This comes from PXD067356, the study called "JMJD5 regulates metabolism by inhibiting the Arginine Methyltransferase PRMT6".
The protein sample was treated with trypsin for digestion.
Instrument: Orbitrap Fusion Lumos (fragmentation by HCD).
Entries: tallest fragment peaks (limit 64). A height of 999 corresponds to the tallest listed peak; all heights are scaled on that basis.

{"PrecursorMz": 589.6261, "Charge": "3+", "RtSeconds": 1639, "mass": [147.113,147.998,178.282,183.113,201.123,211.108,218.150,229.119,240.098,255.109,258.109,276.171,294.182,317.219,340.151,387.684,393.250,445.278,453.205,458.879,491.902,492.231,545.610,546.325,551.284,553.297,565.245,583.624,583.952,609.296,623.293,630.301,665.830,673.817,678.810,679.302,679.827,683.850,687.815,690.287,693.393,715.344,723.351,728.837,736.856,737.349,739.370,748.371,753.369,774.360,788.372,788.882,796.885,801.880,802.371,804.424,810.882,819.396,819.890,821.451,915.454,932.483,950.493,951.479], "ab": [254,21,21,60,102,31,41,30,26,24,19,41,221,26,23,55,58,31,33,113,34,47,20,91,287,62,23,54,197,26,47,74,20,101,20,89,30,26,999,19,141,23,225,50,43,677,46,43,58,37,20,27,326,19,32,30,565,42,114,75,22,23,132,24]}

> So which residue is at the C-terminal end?
K (lysine).

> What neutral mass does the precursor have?
By the relation M = (m/z − 1.00728) × 3, M is 1765.856 Da.

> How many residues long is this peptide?
Number of residues: 14.

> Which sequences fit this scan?
1) DRETMGHRYVEVFK, probability 0.90
2) DRESMGHRYIEVFK, probability 0.10
More than one peptide fits the precursor and some of the fragments.

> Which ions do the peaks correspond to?
y1 (147.11) | int(VE-CO) (201.12) | int(VE-H2O) (211.11) | int(VE) (229.12) | b2-NH3 (255.11) | y2-H2O (276.17) | y2 (294.18) | y3 (393.25) | b8²⁺ (492.23) | y13³⁺ (551.28) | b9-NH3²⁺ (565.25) | precursor-H2O³⁺ (583.62) | precursor-NH3³⁺ (583.95) | b10²⁺ (623.29) | b11-H2O²⁺ (678.81) | b11-NH3²⁺ (679.30) | y11²⁺ (683.85) | b11²⁺ (687.82) | b6 (690.29) | b12-NH3²⁺ (728.84) | b12²⁺ (737.35) | y12-H2O²⁺ (739.37) | y12²⁺ (748.37) | b13-H2O²⁺ (801.88) | b13-NH3²⁺ (802.37) | b13²⁺ (810.88)